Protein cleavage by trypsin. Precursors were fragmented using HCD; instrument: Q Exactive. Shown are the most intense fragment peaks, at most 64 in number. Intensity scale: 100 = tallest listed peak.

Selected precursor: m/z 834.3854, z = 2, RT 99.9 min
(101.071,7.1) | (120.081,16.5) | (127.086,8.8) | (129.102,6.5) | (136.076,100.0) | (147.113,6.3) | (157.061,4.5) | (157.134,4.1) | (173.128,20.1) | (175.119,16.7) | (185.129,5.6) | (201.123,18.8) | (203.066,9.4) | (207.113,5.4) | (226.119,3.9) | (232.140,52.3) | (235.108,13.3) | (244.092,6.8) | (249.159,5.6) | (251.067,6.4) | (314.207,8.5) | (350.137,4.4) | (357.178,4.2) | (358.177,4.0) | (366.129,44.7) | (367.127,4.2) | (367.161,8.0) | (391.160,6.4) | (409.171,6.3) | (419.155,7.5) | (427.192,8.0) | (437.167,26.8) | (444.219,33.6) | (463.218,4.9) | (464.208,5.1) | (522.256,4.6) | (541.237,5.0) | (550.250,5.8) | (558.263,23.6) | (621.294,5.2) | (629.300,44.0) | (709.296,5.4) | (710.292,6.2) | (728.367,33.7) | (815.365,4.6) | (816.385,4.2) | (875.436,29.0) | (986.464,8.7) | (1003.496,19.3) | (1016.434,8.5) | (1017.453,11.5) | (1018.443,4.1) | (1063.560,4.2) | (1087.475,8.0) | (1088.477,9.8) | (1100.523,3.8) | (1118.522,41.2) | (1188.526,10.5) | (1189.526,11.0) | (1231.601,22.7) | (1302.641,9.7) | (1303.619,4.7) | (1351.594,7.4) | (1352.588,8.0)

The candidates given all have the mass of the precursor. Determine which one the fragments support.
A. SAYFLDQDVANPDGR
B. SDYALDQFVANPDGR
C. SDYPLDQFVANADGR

SDYALDQFVANPDGR, labeled B. Compare the matched b and y ions: 6 for A, 15 for B and 5 for C.

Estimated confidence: 0.99
What each peak is: Q immonium at 101.071, F immonium at 120.081, Y immonium at 136.076, int(AL-CO) at 157.134, y1+ at 175.119, int(AL) at 185.129, b2+ at 203.066, int(YA-CO) at 207.113, y2+ at 232.140, int(YA) at 235.108, int(DQ) at 244.092, int(DYA) at 350.137, int(LDQ) at 357.178, b3+ at 366.129, int(DQF) at 391.160, a4+ at 409.171, b4-H2O+ at 419.155, y4-NH3+ at 427.192, b4+ at 437.167, y4+ at 444.219, int(DYAL) at 463.218, a5+ at 522.256, y5-NH3+ at 541.237, b5+ at 550.250, y5+ at 558.263, y6+ at 629.300, y7+ at 728.367, y8+ at 875.436, y9-NH3+ at 986.464, y9+ at 1003.496, y10+ at 1118.522, y11+ at 1231.601, y12+ at 1302.641
Probable second peptide in the scan: SIIYTASNGFFSSDR, 2+, precursor 832.90. Ions: b2+ at 201.123, b3+ at 314.207, y4+ at 464.208, y7+ at 815.365, y10+ at 1087.475, y11+ at 1188.526, y12+ at 1351.594